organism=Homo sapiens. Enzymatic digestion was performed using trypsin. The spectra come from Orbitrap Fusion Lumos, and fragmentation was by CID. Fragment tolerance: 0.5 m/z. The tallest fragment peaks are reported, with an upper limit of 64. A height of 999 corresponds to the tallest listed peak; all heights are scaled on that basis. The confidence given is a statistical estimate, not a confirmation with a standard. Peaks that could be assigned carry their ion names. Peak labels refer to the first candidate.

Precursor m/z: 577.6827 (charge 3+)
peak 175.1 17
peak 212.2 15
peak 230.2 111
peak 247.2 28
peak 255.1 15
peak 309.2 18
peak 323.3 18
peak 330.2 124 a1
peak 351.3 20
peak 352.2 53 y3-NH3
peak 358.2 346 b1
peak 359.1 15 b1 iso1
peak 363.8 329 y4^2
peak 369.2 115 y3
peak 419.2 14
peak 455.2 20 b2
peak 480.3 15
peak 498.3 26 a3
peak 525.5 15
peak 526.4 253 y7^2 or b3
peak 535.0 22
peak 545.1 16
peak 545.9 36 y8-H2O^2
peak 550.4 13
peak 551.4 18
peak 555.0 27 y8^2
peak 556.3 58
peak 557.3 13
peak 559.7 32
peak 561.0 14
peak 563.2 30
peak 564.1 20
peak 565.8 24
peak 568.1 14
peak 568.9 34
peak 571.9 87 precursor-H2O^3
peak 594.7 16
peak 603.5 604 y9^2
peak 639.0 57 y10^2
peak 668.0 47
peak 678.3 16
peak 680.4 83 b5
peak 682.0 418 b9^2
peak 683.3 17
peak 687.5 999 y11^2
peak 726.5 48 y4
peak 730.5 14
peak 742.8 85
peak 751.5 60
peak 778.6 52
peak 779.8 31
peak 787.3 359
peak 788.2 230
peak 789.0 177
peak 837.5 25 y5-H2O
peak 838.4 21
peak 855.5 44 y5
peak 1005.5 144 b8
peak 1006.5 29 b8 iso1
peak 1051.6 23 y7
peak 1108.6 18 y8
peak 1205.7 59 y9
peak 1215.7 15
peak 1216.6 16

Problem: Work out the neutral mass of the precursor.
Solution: The value is 1730.026 Da, the product of (m/z − 1.00728) and 3.

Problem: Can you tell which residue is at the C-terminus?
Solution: R = arginine.

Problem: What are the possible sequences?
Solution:
1. (+229.16)-QPAPGPVEK(+229.16)PPR (0.99)